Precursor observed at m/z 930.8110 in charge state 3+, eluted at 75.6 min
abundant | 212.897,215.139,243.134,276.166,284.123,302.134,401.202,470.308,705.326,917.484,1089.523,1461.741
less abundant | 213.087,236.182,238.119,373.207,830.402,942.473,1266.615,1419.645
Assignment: ETAVVWDKNTGKPVYNAIVWQDTR
Confidence in the match: 0.90
Chemical formula: C126H192N34O38
Calculated mass: 2789.4137 Da
Mass error: -0.9 ppm
Explained intensity: 55%
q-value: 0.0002
Source protein: Glycerol kinase (glpK, A0A147EXN0)
Position in protein: 83-106
Observed mass: 2789.411 Da
Residues the ladder does not order: E1-A3, V5-K12, P13-A17, I18-V19, W20-D22, T23-R24
Annotated peaks:
213.087,b2-H2O
276.166,y2
284.123,b3-H2O
302.134,b3
373.207,a4
401.202,b4
705.326,y5
917.484,y7
1461.741,y12

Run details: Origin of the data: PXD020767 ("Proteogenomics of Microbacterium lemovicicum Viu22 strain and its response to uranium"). In terms of species, the sample is from Microbacterium sp. LEw-1055. Shotgun proteomics of the bacterium Microbacterium lemovicicum Viu22 exposed to 10 µM uranyl nitrate versus an untreated control, sampled at 30 min, 4 h and 24 h. Proteins were identified against a database derived from the strain's complete genome. Experimental condition: strain: Viu22. Cleaved with trypsin. The data come from Q Exactive HF.